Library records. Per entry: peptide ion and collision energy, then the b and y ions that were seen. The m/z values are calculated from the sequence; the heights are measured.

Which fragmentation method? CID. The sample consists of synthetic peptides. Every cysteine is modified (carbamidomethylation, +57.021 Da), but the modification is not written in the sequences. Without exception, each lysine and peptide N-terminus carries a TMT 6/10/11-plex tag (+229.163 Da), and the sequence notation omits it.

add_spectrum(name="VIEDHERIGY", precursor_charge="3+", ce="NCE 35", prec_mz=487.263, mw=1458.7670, ms2={182.081: (0.11, "y1"), 239.103: (0.06, "y2"), 329.239: (0.05, "b1"), 352.187: (0.05, "y3"), 387.698: (0.91, "y6++"), 412.229: (0.38, "b5++"), 442.323: (0.11, "b2"), 445.212: (1.00, "y7++"), 476.750: (0.18, "b6++"), 508.288: (0.17, "y4"), 509.733: (0.11, "y8++"), 554.801: (0.17, "b7++"), 566.275: (0.05, "y9++"), 571.365: (0.51, "b3"), 611.343: (0.03, "b8++"), 637.330: (0.34, "y5"), 639.854: (0.16, "b9++"), 686.392: (0.39, "b4"), 774.389: (0.03, "y6"), 889.416: (0.04, "y7")})

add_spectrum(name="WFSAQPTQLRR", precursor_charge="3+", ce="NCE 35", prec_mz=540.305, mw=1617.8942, ms2={175.119: (0.21, "y1"), 286.685: (0.04, "y4++"), 331.220: (0.03, "y2"), 337.209: (0.03, "y5++"), 385.735: (0.49, "y6++"), 416.250: (0.19, "b1"), 444.304: (0.08, "y3"), 449.764: (0.04, "y7++"), 485.283: (0.21, "y8++"), 528.799: (0.33, "y9++"), 563.318: (0.20, "b2"), 572.363: (0.08, "y4"), 602.333: (0.31, "y10++"), 650.350: (0.37, "b3"), 673.410: (0.08, "y5"), 721.387: (0.61, "b4"), 722.899: (1.00, "b10++"), 770.463: (0.32, "y6"), 849.446: (0.58, "b5"), 1047.546: (0.02, "b7"), 1175.605: (0.02, "b8"), 1288.689: (0.03, "b9")})

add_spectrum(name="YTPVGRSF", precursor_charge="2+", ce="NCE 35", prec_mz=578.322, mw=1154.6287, ms2={253.118: (0.14, "y2"), 393.234: (0.43, "b1"), 452.266: (1.00, "b6++"), 466.241: (0.19, "y4"), 494.281: (0.65, "b2"), 495.782: (0.51, "b7++"), 565.309: (0.05, "y5"), 662.362: (0.76, "y6"), 690.402: (0.62, "b4"), 747.424: (0.24, "b5"), 763.410: (0.57, "y7")})

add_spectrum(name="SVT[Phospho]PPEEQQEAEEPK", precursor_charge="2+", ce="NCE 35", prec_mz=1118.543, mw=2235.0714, ms2={317.202: (0.01, "b1"), 376.276: (0.02, "y1"), 416.271: (0.04, "b2"), 473.328: (0.17, "y2"), 597.285: (0.05, "b3"), 602.371: (0.04, "y3"), 658.830: (0.01, "y9++"), 731.414: (0.03, "y4"), 802.451: (0.06, "y5"), 820.404: (0.08, "y12++"), 920.433: (0.02, "b6"), 931.493: (0.05, "y6"), 1049.475: (0.03, "b7"), 1059.552: (0.02, "y7"), 1177.534: (0.01, "b8"), 1187.611: (0.03, "y8"), 1305.593: (0.01, "b9"), 1316.653: (0.03, "y9"), 1434.635: (0.02, "b10"), 1445.696: (0.02, "y10"), 1542.749: (0.03, "y11"), 1634.715: (0.02, "b12"), 1639.801: (1.00, "y12"), 1763.757: (0.06, "b13")})

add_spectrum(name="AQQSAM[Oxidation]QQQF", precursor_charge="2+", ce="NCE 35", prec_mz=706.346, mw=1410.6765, ms2={294.145: (0.04, "y2"), 301.207: (0.03, "b1"), 422.203: (0.05, "y3"), 429.266: (0.06, "b2"), 550.262: (0.06, "y4"), 557.324: (0.14, "b3"), 644.357: (0.15, "b4"), 697.297: (1.00, "y5"), 715.394: (0.15, "b5"), 768.334: (0.03, "y6"), 855.367: (0.06, "y7"), 862.429: (0.16, "b6"), 983.425: (0.03, "y8"), 990.488: (0.16, "b7"), 1111.484: (0.02, "y9"), 1118.546: (0.17, "b8")})

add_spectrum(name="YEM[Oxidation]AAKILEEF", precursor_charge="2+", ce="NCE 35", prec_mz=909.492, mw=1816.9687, ms2={393.234: (0.07, "b1"), 522.276: (0.19, "b2"), 584.825: (0.20, "b6++"), 641.367: (0.25, "b7++"), 650.340: (0.01, "y5"), 669.312: (0.04, "b3"), 697.910: (0.43, "b8++"), 713.378: (0.01, "y10++"), 740.349: (0.06, "b4"), 762.431: (0.77, "b9++"), 811.386: (0.05, "b5"), 826.952: (1.00, "b10++"), 1007.597: (0.11, "y6"), 1078.635: (0.10, "y7"), 1149.672: (0.09, "y8"), 1168.644: (0.03, "b6"), 1281.728: (0.02, "b7"), 1296.707: (0.08, "y9"), 1394.812: (0.01, "b8"), 1425.750: (0.05, "y10")})